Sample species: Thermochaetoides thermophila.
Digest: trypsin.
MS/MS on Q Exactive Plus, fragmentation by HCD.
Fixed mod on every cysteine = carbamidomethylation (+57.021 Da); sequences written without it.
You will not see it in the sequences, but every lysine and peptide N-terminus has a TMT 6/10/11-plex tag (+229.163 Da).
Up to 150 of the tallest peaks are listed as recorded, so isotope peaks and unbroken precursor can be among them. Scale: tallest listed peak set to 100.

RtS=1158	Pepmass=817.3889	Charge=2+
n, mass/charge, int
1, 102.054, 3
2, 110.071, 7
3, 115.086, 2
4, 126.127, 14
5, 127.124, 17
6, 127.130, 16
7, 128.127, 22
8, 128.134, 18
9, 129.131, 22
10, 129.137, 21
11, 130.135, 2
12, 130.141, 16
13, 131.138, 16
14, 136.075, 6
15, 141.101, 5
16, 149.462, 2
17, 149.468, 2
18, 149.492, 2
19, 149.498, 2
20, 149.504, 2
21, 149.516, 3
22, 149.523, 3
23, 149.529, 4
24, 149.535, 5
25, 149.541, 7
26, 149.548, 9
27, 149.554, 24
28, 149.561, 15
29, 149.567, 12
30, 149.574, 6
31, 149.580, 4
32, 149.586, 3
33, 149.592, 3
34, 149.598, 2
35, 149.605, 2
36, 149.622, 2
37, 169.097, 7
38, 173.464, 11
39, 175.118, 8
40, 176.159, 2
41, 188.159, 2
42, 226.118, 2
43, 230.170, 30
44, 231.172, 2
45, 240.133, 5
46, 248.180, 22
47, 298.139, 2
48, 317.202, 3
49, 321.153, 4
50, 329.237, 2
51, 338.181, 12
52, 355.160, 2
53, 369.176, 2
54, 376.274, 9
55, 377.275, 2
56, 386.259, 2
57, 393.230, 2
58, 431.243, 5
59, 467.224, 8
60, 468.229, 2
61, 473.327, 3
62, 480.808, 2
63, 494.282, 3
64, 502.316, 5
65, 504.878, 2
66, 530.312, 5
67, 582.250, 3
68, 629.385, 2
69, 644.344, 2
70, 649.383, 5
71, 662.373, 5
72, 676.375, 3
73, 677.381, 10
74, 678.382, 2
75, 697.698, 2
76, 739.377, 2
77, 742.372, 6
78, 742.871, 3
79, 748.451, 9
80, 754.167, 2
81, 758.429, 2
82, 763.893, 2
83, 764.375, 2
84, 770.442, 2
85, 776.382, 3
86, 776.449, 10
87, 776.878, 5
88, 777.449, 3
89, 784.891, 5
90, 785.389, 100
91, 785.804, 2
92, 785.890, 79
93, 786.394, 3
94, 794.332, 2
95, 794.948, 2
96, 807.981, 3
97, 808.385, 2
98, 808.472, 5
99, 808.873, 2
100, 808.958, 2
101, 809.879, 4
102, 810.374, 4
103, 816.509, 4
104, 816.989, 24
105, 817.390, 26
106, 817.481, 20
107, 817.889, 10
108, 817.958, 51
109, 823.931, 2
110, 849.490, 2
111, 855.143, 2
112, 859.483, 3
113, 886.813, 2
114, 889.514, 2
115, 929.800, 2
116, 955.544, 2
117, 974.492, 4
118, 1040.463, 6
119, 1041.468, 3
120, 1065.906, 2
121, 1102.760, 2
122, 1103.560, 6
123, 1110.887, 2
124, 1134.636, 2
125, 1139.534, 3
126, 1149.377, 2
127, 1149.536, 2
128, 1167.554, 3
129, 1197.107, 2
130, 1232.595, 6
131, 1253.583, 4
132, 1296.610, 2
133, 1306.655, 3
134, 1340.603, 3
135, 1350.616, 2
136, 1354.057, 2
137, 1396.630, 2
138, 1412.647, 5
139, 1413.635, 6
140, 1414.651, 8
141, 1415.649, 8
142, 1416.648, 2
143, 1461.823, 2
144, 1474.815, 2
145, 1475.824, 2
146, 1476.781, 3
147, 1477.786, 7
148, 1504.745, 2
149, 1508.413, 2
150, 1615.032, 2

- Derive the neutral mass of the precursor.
  (m/z − 1.00728) × 2 = 1632.763 Da.

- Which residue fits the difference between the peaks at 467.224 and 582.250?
  A difference of 115.026 is observed; it matches aspartate (D), residue mass 115.027.

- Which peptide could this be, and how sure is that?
  SNVFVM(ox)EDEYR
ID confidence: 0.99

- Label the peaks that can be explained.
  immonium E 102.05; tag reporter 126.13; tag reporter 127.12; tag reporter 127.13; tag reporter 128.13; tag reporter 128.13; tag reporter 129.13; tag reporter 129.14; tag reporter 130.14; tag reporter 130.14; tag reporter 131.14; immonium Y 136.08; y1 175.12; intact tag 230.17; intact tag M+1 231.17; b1 317.20; y2-NH3 321.15; y2 338.18; b2 431.24; y3 467.22; y3 M+1 468.23; a3 502.32; b3 530.31; y4 582.25; a4 649.38; b4 677.38; b4 M+1 678.38; a5 748.45; b5 776.45; b5 M+1 777.45; p-CH4SO 2+ 785.39; p-CH4SO 2+ M+1 785.89; p-CH4SO 2+ M+2 786.39; y6-CH4SO 794.33; p-H2O 2+ 808.39; p-NH3 2+ 808.87; p 2+ 817.39; p 2+ M+1 817.89; b6-CH4SO 859.48; y8-CH4SO 1040.46; y8-CH4SO M+1 1041.47; b8-CH4SO 1103.56; y9-CH4SO 1139.53; b8-H2O 1149.54; b8 1167.55; b9-CH4SO 1232.60; y10-CH4SO 1253.58

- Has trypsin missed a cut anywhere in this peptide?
  None present.

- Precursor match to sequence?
  That is an error of -1.5 ppm, since the calculated m/z is 817.3901.

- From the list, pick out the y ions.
  y1, y2, y3 and y4.